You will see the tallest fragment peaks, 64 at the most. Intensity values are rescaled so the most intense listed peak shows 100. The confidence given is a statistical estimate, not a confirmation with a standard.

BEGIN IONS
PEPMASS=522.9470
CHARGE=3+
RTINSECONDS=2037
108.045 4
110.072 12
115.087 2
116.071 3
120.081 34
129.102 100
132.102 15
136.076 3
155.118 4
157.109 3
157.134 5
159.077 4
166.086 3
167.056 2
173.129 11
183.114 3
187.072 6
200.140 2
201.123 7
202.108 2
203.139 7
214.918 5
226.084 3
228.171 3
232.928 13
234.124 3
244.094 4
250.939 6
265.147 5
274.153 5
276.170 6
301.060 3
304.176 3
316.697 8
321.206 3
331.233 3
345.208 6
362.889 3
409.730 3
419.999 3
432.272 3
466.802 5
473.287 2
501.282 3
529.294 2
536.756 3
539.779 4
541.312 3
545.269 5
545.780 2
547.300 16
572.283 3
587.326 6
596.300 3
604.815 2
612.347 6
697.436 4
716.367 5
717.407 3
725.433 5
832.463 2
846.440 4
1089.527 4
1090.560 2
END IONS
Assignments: 132.102 y1, 203.139 y2, 331.233 y3, 304.176 b2, 432.272 b3, 547.300 b4, 274.153 b4^2+, 717.407 b6, 846.440 b7, 1089.527 b9, 545.269 b9^2+, 529.294 b4-H2O, 265.147 b4-H2O^2+, 536.756 b9-NH3^2+, 120.081 imm F
Plausible peptides:
#1 RFKDLGEENFKAL - almost certain, 99%
Modifications: none
Chemical formula: C71H111N19O21
Calculated monoisotopic mass: 1565.8202 Da
From protein: Albumin (ALB, P02768)
Protein positions: 34-46
Probable co-eluting peptide: AARLEALKENGGARL, 3+, precursor 523.63. Ions: 473.287 y5, 541.312 b5, 587.326 y6, 612.347 b6, 716.367 y7, 725.433 b7

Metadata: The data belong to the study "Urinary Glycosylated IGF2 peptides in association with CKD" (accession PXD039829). Sample origin: Homo sapiens. Urine from two healthy volunteers and eight chronic kidney disease patients was analysed by CE-MS/MS to identify naturally occurring O-linked glycopeptides, mainly from IGF2. The design is a small discovery set, with associations tested in a separate large urinary peptide database. Protease: none.